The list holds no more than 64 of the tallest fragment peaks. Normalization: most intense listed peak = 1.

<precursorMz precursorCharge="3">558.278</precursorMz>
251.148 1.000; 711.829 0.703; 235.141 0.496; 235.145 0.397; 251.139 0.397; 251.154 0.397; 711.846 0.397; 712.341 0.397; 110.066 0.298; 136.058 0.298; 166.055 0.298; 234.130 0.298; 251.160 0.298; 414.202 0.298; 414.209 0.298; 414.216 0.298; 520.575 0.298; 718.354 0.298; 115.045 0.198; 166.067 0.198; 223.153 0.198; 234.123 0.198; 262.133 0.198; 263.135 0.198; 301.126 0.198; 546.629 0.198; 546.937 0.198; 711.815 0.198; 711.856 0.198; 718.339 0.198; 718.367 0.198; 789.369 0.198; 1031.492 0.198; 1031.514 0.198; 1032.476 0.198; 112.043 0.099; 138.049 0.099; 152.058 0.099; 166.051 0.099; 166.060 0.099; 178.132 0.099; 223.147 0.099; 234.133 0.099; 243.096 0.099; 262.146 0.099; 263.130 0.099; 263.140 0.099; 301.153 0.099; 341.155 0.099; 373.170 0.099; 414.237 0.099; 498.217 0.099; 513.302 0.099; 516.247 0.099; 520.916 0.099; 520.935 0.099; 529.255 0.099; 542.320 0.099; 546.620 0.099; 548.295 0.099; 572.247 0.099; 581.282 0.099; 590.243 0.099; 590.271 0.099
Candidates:
- LHYVEGGQAGNREDK	probable, 90%
Formula: C70H109N23O25
Calculated mass: 1671.7965 Da
Explained intensity: 22%
Cleavages seen: 4 of 14
Measured neutral mass: 1671.812 Da
Order not shown by the fragments: L1-H2, V4-E5, G6-A9, G10-K15
Fragment matches: 718.354 y6, 1031.492 y10, 516.247 y10^2, 711.829 y13^2, 251.148 b2, 414.216 b3, 373.170 y3-18, 572.247 y11-17^2, 223.153 a2

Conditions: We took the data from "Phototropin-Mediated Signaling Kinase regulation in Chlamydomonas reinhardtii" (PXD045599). The sample comes from Chlamydomonas reinhardtii. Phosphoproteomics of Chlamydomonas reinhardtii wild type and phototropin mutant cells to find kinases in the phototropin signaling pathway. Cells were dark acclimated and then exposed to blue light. The peptides come from proteins digested with trypsin. What were the spectra measured on? TripleTOF 5600.